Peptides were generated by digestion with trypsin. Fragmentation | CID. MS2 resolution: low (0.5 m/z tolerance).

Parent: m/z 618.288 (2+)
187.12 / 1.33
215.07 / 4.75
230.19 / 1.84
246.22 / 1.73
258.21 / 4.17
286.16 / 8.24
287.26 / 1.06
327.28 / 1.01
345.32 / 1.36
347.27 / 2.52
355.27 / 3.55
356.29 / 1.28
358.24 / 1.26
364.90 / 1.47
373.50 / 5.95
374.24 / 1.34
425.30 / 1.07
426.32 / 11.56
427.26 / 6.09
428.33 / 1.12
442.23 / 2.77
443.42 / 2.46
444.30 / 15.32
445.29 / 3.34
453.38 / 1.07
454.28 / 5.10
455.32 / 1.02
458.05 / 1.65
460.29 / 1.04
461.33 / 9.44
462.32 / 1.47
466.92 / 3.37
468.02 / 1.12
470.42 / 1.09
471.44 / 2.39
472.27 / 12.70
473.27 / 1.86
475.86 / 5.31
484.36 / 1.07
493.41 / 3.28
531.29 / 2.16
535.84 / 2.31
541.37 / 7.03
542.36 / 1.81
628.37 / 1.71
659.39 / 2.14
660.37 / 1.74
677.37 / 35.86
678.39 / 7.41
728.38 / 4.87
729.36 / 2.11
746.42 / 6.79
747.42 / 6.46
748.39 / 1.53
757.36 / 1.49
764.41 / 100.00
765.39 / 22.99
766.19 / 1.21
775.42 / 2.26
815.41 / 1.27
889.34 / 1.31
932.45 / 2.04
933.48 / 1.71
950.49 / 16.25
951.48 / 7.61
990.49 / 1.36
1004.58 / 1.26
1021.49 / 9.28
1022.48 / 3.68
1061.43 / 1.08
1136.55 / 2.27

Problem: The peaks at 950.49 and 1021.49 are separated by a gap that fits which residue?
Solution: Observed 71.00, residue mass 71.04, matched to alanine (A).

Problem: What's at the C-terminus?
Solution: Arginine, R.

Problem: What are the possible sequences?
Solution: VDAWSSENTAR [confident, 99%]

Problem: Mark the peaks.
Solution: y3 347.27 | y4 461.33 | y6 677.37 | y7 764.41 | y8 950.49 | y8++ 475.86 | y9 1021.49 | y10 1136.55 | b2 215.07 | b3 286.16 | b4 472.27 | b7 775.42 | y6-H2O 659.39 | y7-H2O 746.42 | y8-H2O 932.45 | b4-H2O 454.28 | b5-H2O 541.37 | a3 258.21 | a5 531.29 | a4 or y4-NH3 444.30 | b4-H2O 13C 455.32 | y4 13C 462.32 | b4 13C 473.27 | b5-H2O 13C 542.36 | y6 13C 678.39 | y7 13C 765.39 | y8 13C 951.48 | y9 13C 1022.48

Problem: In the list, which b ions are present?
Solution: b2, b3, b4 and b7.

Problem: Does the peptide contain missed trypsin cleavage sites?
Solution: Count: 0.

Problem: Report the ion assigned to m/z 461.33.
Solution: m/z 461.33 represents y4, namely the last 4 residues (NTAR), charge 1+.